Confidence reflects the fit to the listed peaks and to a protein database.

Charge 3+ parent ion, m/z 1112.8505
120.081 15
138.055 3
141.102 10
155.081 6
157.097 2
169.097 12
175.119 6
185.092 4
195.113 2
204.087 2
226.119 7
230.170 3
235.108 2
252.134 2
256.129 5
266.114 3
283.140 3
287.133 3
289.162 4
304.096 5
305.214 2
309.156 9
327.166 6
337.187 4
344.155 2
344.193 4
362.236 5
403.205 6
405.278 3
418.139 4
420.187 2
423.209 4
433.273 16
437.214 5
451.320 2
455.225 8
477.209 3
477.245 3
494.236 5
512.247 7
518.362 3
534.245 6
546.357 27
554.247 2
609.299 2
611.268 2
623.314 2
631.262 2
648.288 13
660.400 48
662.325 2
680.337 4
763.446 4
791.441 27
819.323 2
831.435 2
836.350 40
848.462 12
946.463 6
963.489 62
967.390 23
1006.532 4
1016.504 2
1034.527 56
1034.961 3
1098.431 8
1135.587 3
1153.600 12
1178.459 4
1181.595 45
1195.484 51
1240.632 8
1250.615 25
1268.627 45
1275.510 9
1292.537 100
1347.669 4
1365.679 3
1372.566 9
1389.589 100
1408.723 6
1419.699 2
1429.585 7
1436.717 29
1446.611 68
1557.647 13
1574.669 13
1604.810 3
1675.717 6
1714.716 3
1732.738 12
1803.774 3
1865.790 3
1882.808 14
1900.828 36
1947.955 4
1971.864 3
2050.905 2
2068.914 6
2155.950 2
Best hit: (tmtpro)-GAINMGDAFSPAPAGTQGPPPMMGMNMNNR (almost certain)
Mods: a TMTpro tag on the N-terminus
Chemical formula: C133[13C]7H223N39[15N]2O43S5
Share of listed intensity explained: 95%
Source protein: Paraspeckle component 1 (Pspc1, Q4KLH4)
Species: Rattus norvegicus
Neutral mass: 3335.530 Da
Identified fragments:
175.12	y1
289.16	y2
403.21	y3
534.25	y4
648.29	y5
836.35	y7
967.39	y8
1098.43	y9
1195.48	y10
1292.54	y11
1389.59	y12
1446.61	y13
1574.67	y14
1675.72	y15
1732.74	y16
1803.77	y17
1900.83	y18
1971.86	y19
2068.91	y20
1034.96	y20++
2155.95	y21
362.24	b1
433.27	b2
546.36	b3
660.40	b4
791.44	b5
848.46	b6
963.49	b7
1034.53	b8
1181.60	b9
1268.63	b10
1365.68	b11
1436.72	b12
1604.81	b14
1947.96	b18
631.26	y5-NH3
819.32	y7-NH3
1178.46	y10-NH3
1275.51	y11-NH3
1372.57	y12-NH3
1429.59	y13-NH3
1557.65	y14-NH3
1714.72	y16-H2O
1882.81	y18-H2O
2050.91	y20-H2O
831.44	b6-NH3
946.46	b7-NH3
1250.62	b10-H2O
1347.67	b11-H2O
1419.70	b12-NH3
405.28	a2
518.36	a3
763.45	a5
1006.53	a8
1153.60	a9
1240.63	a10
1408.72	a12
141.10	internal-PA-CO
155.08	internal-GP
157.10	internal-SP-CO
169.10	internal-PA
185.09	internal-SP
195.11	internal-PP
226.12	internal-PAG
235.11	internal-FS
252.13	internal-GPP
256.13	internal-SPA
283.14	internal-QGP
287.13	internal-GTQ
304.10	internal-MGD
327.17	internal-PAGT
337.19	internal-PAPA
344.16	internal-GTQG
418.14	internal-NMGD
423.21	internal-PPPM
455.23	internal-PAGTQ
512.25	internal-PAGTQG
554.25	internal-PPPMM
611.27	internal-PPPMMG
120.08	immonium F
305.21	intact tag

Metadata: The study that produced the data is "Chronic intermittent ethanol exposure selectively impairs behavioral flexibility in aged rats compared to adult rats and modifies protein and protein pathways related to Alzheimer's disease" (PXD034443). Organism of origin: Rattus norvegicus. Conditions of this sample: material: hippocampus; time: young adult (8 weeks old at start); tmt mix: ethanol gavage and water gavage rats; fraction: 7. Proteins were cut into peptides with trypsin. Tandem mass spectra were obtained on Q Exactive HF.